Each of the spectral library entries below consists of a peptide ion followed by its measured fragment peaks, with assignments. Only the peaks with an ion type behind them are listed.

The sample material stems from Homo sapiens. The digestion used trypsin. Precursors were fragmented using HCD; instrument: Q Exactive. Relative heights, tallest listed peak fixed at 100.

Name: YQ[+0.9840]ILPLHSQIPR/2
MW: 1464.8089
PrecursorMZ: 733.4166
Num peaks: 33
110.072 4 immonium H
136.077 26 immonium Y
175.119 4 y1+
183.151 3 internal-LP-CO
199.182 3 internal-IL-CO
211.146 2 internal-LP
225.101 1 internal-HS
227.177 2 internal-IL
243.136 1 internal-Q[+0.9840]I
265.121 10 a2+
272.174 5 y2+
293.115 54 b2+
360.204 2 y6-H2O++
369.208 8 y6++
406.199 22 b3+
425.753 2 y7++
474.277 23 y8++
513.319 2 y4+
519.285 2 b4+
530.819 8 y9++
563.298 2 internal-PLHSQ
600.354 9 y5+
651.880 2 y11++
676.385 4 internal-PLHSQI
724.905 1 precursor-NH3++
737.409 11 y6+
850.495 6 y7+
929.544 2 y8-H2O+
930.531 3 y8-NH3+
947.547 100 y8+
1060.634 13 y9+
1173.721 7 y10+
1302.749 2 y11+
Posterior probability: 99%

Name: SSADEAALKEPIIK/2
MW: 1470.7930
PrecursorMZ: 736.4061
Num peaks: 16
129.103 100 y1-H2O+
130.087 41 y1-NH3+
147.114 61 y1+
175.072 30 b2+
260.200 51 y2+
470.336 53 y4+
581.371 23 y5-H2O+
614.249 27 b7-H2O+
649.372 35 y12++
727.484 35 y6+
840.561 38 y7+
911.599 69 y8+
982.635 58 y9+
984.465 37 b10-H2O+
1002.490 37 b10+
1212.604 34 b12+
Posterior probability: 99%